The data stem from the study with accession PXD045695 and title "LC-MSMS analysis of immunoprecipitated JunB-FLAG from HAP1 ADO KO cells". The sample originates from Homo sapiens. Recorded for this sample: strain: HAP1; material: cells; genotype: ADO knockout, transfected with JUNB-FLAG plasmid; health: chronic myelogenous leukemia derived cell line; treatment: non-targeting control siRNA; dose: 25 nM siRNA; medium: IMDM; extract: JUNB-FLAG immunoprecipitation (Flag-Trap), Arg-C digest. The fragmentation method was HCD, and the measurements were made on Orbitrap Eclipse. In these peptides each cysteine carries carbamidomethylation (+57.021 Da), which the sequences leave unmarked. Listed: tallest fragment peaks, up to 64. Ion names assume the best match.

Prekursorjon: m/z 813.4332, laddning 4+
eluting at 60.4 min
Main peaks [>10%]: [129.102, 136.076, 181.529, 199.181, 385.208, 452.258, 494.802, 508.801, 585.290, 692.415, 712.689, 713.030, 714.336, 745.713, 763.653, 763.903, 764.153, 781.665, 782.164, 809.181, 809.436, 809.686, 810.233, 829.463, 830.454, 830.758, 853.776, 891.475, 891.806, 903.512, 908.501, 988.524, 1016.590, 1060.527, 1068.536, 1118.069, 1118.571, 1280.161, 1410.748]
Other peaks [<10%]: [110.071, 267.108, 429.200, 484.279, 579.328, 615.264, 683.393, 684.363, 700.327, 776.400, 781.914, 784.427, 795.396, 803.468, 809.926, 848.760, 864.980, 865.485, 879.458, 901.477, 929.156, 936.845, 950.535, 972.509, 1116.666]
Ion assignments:
- y7, 803.468
- y14++, 829.463
- y15++ +A, 864.980
- y16++ +S, 908.501
- y17++ +C, 988.524
- y18++ +C, 1068.536
- y18+++, 712.689
- y19++ +V, 1118.069
- y19+++, 745.713
- y22++ +PNL, 1280.161
- y22+++, 853.776
- y23+++ +L, 891.475
- y24+++ +I, 929.156
- y26++++ +HE, 763.653
- b5, 579.328
- b6 +L, 692.415
- b8 +PN, 903.512
- b8++, 452.258
- b9 +L, 1016.590
- b9++, 508.801
- y8-NH3, 901.477
- precursor-NH3++++, 809.181
- HE internal, 267.108
- immonium H, 110.071
- y26++++ iso1, 763.903
- y26++++ iso2, 764.153
- precursor-NH3++++ iso1, 809.436
- precursor-NH3++++ iso2, 809.686
- y15++ iso1, 865.485
- y23+++ iso1, 891.806
- y19++ iso1, 1118.571
Candidate: KAHEILPNLVCCSAKNLRDIDEVSSLLR
ID confidence: strong, 90%
Modifications: only the fixed ones
Chemical formula: C138H236N42O44S2
Mass error: +2.3 ppm
Explained intensity: 64%
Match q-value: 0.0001
Protein: T-complex protein 1 subunit theta (CCT8, P50990)
Location: 138-165
Precursor neutral mass: 3249.704 Da